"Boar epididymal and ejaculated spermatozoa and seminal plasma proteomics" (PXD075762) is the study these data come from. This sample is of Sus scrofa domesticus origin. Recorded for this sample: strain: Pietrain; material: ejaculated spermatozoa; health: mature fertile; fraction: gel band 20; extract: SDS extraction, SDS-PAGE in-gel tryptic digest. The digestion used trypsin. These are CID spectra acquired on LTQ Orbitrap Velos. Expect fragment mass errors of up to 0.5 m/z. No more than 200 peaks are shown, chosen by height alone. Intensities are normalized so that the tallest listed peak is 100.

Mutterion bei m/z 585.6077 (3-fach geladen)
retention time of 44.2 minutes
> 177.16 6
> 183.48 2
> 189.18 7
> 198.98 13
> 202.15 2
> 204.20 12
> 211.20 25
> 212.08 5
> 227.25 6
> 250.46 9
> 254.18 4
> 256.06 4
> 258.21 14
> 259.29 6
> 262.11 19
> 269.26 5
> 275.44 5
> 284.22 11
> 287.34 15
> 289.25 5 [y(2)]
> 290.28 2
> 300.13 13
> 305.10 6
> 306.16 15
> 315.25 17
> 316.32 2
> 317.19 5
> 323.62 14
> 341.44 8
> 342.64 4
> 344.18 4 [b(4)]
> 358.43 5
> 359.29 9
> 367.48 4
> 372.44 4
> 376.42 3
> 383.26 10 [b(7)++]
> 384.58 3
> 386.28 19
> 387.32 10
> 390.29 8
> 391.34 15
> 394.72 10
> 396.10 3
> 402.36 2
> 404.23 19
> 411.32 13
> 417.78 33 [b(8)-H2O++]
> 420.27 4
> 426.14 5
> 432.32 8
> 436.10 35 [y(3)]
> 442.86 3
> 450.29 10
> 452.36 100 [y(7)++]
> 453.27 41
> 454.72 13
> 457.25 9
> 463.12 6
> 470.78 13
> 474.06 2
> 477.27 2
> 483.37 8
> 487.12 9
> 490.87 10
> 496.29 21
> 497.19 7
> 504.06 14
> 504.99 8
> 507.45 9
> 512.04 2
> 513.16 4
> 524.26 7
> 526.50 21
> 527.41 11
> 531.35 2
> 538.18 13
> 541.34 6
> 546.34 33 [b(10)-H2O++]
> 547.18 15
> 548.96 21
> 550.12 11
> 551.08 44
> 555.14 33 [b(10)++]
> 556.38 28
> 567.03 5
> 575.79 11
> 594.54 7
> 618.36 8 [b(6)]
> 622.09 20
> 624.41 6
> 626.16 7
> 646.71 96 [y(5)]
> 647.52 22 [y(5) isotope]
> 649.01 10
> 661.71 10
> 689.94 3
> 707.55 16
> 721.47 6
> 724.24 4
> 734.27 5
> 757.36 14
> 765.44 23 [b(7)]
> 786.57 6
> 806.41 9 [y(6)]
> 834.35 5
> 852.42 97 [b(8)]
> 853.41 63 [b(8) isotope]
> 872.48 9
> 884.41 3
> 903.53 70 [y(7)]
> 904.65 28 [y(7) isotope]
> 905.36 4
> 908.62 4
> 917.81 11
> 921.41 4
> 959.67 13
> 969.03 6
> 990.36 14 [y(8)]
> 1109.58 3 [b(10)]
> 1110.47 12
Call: KGGTC[+57.0215]NFSPC[+57.0215]PLFNR
Chance of being right: 99%
Also possible: none found
Modified residues: carbamidomethylation on C5 and carbamidomethylation on C10
Formula: C75H115N23O22S2
Error: -0.9 ppm
Share of listed intensity explained: 41%
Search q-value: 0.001
Protein match: Beta-defensin 1 (DEFB1, Q6R953)
Organism: Sus scrofa